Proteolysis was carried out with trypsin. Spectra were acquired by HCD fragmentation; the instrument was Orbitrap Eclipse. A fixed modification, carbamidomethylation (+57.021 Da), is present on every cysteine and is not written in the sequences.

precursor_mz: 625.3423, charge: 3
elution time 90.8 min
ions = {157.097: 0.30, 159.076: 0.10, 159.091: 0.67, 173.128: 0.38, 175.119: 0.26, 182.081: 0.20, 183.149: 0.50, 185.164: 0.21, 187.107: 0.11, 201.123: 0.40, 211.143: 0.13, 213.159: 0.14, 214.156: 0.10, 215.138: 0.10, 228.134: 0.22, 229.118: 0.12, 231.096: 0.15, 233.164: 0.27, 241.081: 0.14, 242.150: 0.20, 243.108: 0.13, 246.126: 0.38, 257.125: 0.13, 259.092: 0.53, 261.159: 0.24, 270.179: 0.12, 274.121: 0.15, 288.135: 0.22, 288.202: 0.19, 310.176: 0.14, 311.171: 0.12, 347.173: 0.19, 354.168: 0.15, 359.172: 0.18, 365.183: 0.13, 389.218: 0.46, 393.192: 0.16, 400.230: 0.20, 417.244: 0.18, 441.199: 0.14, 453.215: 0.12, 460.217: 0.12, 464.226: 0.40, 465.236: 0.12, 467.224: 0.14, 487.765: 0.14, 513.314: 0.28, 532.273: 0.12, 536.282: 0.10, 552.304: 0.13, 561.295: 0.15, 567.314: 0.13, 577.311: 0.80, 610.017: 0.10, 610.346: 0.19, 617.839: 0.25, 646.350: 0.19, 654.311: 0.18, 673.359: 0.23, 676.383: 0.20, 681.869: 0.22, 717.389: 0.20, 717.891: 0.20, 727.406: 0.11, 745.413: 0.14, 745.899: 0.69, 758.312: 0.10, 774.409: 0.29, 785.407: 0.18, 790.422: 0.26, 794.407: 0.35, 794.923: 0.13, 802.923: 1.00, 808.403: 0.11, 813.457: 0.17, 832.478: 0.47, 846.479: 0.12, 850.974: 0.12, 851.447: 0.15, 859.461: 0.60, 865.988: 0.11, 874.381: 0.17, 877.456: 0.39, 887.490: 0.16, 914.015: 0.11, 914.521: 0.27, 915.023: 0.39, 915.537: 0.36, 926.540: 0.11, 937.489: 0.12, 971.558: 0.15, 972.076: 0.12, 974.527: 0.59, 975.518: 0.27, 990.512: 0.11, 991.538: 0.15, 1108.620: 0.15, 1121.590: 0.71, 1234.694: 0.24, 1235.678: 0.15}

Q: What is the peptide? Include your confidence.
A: GVLNGAQLFSLNKDELR
Chance of being right: 99%

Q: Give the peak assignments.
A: y14(2+) = 802.923; y9 = 1121.590; y13(2+) = 745.899; y15(2+) = 859.461; y8 = 974.527; internal QLF = 389.218; y14-NH3(2+) = 794.407; b2 = 157.097; y6 = 774.409; y1 = 175.119; y10(2+) = 617.839; y11-NH3(2+) = 673.359; y11(2+) = 681.869; y12(2+) 13C = 717.891; y12(2+) = 717.389; y2 = 288.202; y3 = 417.244; y7 = 887.490; y9(2+) = 561.295; y8(2+) = 487.765; internal NGA = 243.108; internal GAQ = 257.125; b3 = 270.179; y4 = 532.273

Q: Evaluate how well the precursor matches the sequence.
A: The deviation from the calculated m/z of 625.3425 is -0.4 ppm.

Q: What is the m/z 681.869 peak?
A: Peak m/z 681.869 -> y11(2+): the last 11 residues (QLFSLNKDELR), charge 2+.

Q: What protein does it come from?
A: Epidermal growth factor receptor kinase substrate 8 (H671_8g19417, A0A061I028), residues 749 to 765 (other genes whose proteins hold it: 1).